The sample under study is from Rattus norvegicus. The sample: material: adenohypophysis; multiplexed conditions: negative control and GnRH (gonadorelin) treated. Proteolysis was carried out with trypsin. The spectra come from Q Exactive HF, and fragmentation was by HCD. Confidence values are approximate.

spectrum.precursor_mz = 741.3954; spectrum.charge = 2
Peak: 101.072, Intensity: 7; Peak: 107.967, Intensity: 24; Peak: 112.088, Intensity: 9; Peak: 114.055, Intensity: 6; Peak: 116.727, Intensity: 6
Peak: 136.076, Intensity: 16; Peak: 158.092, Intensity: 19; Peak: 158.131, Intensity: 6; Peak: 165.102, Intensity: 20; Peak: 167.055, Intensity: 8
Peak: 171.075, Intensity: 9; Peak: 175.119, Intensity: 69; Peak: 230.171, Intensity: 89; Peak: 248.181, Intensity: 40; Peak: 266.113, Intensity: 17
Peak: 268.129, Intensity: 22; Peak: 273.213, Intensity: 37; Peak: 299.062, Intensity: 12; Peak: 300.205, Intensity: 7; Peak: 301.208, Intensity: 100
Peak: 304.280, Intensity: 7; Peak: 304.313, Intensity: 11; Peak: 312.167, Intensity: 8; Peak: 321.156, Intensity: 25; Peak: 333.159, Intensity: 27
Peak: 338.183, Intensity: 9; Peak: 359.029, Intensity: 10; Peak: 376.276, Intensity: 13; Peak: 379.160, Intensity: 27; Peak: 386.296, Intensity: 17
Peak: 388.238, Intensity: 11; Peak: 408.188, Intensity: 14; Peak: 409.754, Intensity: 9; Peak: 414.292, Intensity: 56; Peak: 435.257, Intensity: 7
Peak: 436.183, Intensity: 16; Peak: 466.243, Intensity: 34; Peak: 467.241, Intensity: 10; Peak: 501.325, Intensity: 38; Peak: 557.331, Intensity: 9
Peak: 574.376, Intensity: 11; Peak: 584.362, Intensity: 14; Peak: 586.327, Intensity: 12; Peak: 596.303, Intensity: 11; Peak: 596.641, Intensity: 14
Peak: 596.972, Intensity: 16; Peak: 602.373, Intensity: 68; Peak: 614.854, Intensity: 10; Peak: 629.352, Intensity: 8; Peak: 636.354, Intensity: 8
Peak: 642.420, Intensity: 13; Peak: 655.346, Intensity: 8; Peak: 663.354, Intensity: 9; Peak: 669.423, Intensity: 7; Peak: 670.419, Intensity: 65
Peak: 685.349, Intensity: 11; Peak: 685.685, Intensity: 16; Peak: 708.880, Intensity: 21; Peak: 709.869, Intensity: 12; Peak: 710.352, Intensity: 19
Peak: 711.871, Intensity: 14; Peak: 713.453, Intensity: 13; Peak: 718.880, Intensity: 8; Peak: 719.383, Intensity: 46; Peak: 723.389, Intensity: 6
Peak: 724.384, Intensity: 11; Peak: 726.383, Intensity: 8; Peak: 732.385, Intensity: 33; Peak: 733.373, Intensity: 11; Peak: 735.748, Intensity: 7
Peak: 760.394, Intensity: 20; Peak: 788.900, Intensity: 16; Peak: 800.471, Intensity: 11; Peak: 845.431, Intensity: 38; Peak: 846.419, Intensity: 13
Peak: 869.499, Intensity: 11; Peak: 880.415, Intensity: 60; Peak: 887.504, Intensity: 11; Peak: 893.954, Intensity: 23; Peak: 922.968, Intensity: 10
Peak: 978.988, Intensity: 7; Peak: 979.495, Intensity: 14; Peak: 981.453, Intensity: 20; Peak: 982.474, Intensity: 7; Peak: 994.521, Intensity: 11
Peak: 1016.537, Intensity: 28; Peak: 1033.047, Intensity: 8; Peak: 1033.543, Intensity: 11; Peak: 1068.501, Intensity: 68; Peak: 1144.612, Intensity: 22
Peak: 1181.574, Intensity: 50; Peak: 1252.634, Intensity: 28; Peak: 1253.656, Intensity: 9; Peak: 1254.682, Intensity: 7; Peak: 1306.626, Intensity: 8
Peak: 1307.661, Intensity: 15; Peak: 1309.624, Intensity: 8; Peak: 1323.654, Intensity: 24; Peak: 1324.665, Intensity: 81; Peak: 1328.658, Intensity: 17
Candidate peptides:
1. [+229.1629]-AISTPTSEQYR: 0.99
Formula: C61[13C]4H105N16[15N]O22 | Theoretical neutral mass: 1480.7725 Da | Cleavages seen: 9 of 10 | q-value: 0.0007 | Protein's organism: Rattus norvegicus | Termini: one end was not made by the enzyme | Order taken from the database: P5-T6
Ions assigned: 101.07 -> immonium Q, 112.09 -> immonium R-NH3, 136.08 -> immonium Y, 158.09 -> y1-NH3, 175.12 -> y1, 230.17 -> intact tag, 273.21 -> a1, 301.21 -> b1, 321.16 -> y2-NH3, 338.18 -> y2, 386.30 -> a2, 414.29 -> b2, 466.24 -> y3, 501.33 -> b3, 574.38 -> a4, 584.36 -> b4-H2O, 602.37 -> b4, 732.39 -> precursor-H2O++, 800.47 -> b6, 869.50 -> b7-H2O, 880.42 -> y7, 887.50 -> b7, 981.45 -> y8, 1016.54 -> b8, 1068.50 -> y9, 1144.61 -> b9, 1181.57 -> y10, 1307.66 -> b10